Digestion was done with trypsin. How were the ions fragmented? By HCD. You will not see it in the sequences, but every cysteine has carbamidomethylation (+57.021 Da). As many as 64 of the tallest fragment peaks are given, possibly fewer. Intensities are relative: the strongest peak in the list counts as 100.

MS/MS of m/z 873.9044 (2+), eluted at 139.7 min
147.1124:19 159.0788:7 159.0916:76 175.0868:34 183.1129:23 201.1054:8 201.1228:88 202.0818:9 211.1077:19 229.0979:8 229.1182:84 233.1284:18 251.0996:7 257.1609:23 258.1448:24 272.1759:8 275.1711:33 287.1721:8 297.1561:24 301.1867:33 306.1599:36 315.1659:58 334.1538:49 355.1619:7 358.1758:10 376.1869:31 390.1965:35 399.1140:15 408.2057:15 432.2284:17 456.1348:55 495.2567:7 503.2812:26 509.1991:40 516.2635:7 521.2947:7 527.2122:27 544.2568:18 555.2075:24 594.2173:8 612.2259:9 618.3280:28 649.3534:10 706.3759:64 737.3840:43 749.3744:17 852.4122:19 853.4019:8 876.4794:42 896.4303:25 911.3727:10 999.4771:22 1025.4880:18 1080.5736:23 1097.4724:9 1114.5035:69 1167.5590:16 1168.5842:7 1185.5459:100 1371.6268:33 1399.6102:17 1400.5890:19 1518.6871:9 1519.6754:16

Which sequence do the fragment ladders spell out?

In neutral form, the 2+ precursor at m/z 873.9044 has a mass of 1745.794 Da.

From a start of water plus a proton (19.018), the y ions read from the C-terminal end:
y1 147.1124: +128.0946 = K
y2 275.1711: +128.0587 = Q
y3 390.1965: +115.0254 = D
y4 503.2812: +113.0847 = L/I
y6 737.3840: +234.1028 = maybe A + Y, or F + S, or H + P; order not shown
y7 852.4122: +115.0282 = D
y8 999.4771: +147.0649 = F
y9 1114.5035: +115.0264 = D
y10 1185.5459: +71.0424 = A
y11 1371.6268: +186.0809 = W
y12 1518.6871: +147.0603 = F
Going from the last y ion to the whole peptide (MH+): 228.11 = maybe D + L/I, or E + V; order not shown

Starting from a proton (1.007), the b series reads from the N-terminus:
b2 229.1182: +228.1109 = maybe D + L/I, or E + V, or M + P; order not shown
b3 376.1869: +147.0687 = F

From these steps alone: {228.1109}FWADFD{234.1028}LDQK. Mass does not tell L from I, so L stands for either.

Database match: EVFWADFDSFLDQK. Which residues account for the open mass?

- EV: calculated 228.111, observed 228.1109
- SF: calculated 234.100, observed 234.1028
The peptide's calculated mass is 1745.794 Da.

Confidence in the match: confident, 99%
Assigned peaks: 147.1124 y1; 275.1711 y2; 390.1965 y3; 503.2812 y4; 737.3840 y6; 852.4122 y7; 999.4771 y8; 1114.5035 y9; 1185.5459 y10; 1371.6268 y11; 1518.6871 y12; 229.1182 b2; 376.1869 b3; 257.1609 y2-H2O; 258.1448 y2-NH3; 211.1077 b2-H2O; 358.1758 b3-H2O; 544.2568 b4-H2O; 201.1228 a2; 306.1599 internal FW-CO; 334.1538 internal FW; 159.0916 W immonium